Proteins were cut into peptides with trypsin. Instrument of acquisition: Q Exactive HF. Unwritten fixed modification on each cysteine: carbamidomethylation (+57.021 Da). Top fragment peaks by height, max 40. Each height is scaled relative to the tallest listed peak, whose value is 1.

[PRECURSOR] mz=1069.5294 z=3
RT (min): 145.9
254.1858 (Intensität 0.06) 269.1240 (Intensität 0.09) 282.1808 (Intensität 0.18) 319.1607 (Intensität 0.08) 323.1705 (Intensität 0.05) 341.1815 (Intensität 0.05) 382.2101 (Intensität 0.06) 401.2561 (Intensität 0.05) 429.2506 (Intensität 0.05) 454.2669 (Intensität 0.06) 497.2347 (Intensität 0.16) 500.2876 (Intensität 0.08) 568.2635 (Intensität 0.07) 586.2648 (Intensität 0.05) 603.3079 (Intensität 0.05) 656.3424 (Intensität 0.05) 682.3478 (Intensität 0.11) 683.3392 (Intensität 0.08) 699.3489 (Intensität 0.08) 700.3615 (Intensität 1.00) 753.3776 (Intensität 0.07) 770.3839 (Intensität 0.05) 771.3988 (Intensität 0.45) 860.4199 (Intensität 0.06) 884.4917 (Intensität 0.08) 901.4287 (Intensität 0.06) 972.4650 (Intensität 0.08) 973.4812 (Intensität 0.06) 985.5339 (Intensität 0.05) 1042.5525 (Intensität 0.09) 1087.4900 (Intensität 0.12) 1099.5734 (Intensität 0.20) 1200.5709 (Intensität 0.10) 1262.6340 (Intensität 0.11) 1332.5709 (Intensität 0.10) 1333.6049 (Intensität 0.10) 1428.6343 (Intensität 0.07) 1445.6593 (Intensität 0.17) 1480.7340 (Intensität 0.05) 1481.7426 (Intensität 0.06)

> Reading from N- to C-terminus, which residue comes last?
K = lysine.

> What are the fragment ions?
int. PGN	269.1240
int. IPA	282.1808
y3	319.1607
int. PGSV	341.1815
int. PGNL	382.2101
int. PAIF	429.2506
int. PGSVI	454.2669
int. PGNLD	497.2347
int. PAIFA	500.2876
b6	586.2648
y6	603.3079
y7-H2O	682.3478
y7-NH3	683.3392
b7	699.3489
y7	700.3615
b8	770.3839
y8	771.3988
y9	884.4917
b9	901.4287
b10	972.4650
y10	985.5339
y11	1042.5525
y12	1099.5734
y13	1262.6340
b13	1332.5709
b14-NH3	1428.6343
b14	1445.6593
y15	1480.7340
y15 isotope	1481.7426

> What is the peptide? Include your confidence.
NMPGSVIAMANMDIPAIFAYGGTIAPGNLDGK (prob. 0.99)